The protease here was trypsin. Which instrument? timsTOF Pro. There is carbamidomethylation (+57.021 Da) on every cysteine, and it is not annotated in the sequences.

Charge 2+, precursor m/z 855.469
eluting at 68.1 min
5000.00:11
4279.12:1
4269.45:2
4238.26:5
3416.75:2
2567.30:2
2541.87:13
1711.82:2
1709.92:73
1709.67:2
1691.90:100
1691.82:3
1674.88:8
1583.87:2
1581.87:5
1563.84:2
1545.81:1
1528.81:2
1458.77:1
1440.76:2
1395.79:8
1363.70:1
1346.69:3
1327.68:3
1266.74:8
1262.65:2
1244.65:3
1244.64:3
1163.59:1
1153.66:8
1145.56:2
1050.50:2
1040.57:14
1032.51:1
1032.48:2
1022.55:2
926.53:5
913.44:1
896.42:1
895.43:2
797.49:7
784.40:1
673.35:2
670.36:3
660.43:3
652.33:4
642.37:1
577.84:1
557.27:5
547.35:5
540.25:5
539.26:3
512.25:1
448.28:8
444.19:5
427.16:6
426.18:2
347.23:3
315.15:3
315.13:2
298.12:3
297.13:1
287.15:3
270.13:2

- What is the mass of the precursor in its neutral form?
  1708.923 Da, which is the difference m/z − 1.00728 multiplied by 2.

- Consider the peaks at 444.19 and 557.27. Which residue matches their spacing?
  Gap of 113.08 observed, consistent with residue mass 113.08 for leucine or isoleucine (L/I).

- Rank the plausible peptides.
  QWELLNEHIVTLSK
Confidence: 0.99

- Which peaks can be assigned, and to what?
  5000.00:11 unknown
4279.12:1 unknown
4269.45:2 unknown
4238.26:5 unknown
3416.75:2 unknown
2567.30:2 unknown
2541.87:13 unknown
1711.82:2 unknown
1709.92:73 parent
1709.67:2 unknown
1691.90:100 unknown
1691.82:3 unknown
1674.88:8 unknown
1583.87:2 unknown
1581.87:5 y13
1563.84:2 unknown
1545.81:1 b13-H2O
1528.81:2 unknown
1458.77:1 b12-H2O
1440.76:2 unknown
1395.79:8 y12
1363.70:1 b11
1346.69:3 unknown
1327.68:3 unknown
1266.74:8 y11
1262.65:2 b10
1244.65:3 b10-H2O
1244.64:3 unknown
1163.59:1 b9
1153.66:8 y10
1145.56:2 unknown
1050.50:2 b8
1040.57:14 y9
1032.51:1 unknown
1032.48:2 unknown
1022.55:2 unknown
926.53:5 y8
913.44:1 b7
896.42:1 b7-NH3
895.43:2 b7-H2O
797.49:7 y7
784.40:1 b6
673.35:2 b11-H2O++
670.36:3 b5
660.43:3 y6
652.33:4 unknown
642.37:1 a5
577.84:1 unknown
557.27:5 b4
547.35:5 y5
540.25:5 b4-NH3
539.26:3 b4-H2O
512.25:1 unknown
448.28:8 y4
444.19:5 b3
427.16:6 b3-NH3
426.18:2 b3-H2O
347.23:3 y3
315.15:3 b2
315.13:2 unknown
298.12:3 b2-NH3
297.13:1 b2-H2O
287.15:3 a2
270.13:2 unknown

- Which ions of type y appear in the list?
  y3, y4, y5, y6, y7, y8, y9, y10, y11, y12 and y13.